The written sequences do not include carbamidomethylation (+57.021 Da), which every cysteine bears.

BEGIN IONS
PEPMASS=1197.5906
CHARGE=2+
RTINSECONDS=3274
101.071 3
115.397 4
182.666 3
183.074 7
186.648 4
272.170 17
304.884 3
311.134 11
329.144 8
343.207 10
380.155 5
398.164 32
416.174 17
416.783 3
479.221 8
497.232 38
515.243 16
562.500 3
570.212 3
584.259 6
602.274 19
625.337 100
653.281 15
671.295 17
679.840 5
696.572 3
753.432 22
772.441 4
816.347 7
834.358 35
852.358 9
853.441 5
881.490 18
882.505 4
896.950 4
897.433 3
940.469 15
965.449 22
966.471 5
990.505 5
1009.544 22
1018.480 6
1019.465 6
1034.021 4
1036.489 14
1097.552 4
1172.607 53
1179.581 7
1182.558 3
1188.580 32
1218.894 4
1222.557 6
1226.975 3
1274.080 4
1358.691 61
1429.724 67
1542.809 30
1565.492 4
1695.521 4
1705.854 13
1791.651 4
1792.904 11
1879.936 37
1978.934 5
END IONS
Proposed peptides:
1. (ac)-ASQSVSSYLAWYQQKPGQAPR 0.99
Chemical formula: C107H160N30O33; Calculated monoisotopic mass: 2393.1764 Da; Error: -4.1 ppm; Bond coverage: 16 of 20; Residues whose order the peaks leave open: A1-S2, P16-Q18, P20-R21
Fragment assignments: 101.07 (imm(Q)), 183.07 (b2-H2O+), 272.17 (y2+), 311.13 (b3-H2O+), 329.14 (b3+), 343.21 (y3+), 398.16 (b4-H2O+), 416.17 (b4+), 497.23 (b5-H2O+), 515.24 (b5+), 584.26 (b6-H2O+), 602.27 (b6+), 625.34 (y6+), 671.30 (b7-H2O+), 753.43 (y7+), 834.36 (b8-H2O+), 853.44 (y14++), 881.49 (y8+), 896.95 (y15++), 940.47 (y16++), 965.45 (b9+), 1009.54 (y9+), 1018.48 (b10-H2O+), 1019.47 (b10-NH3+), 1036.49 (b10+), 1097.55 (y19++), 1172.61 (y10+), 1188.58 (precursor-H2O++), 1222.56 (b11+), 1358.69 (y11+), 1429.72 (y12+), 1542.81 (y13+), 1705.85 (y14+), 1792.90 (y15+), 1879.94 (y16+)

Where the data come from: The sample is from Homo sapiens. The proteins underwent trypsin digestion. Fragmentation method: HCD.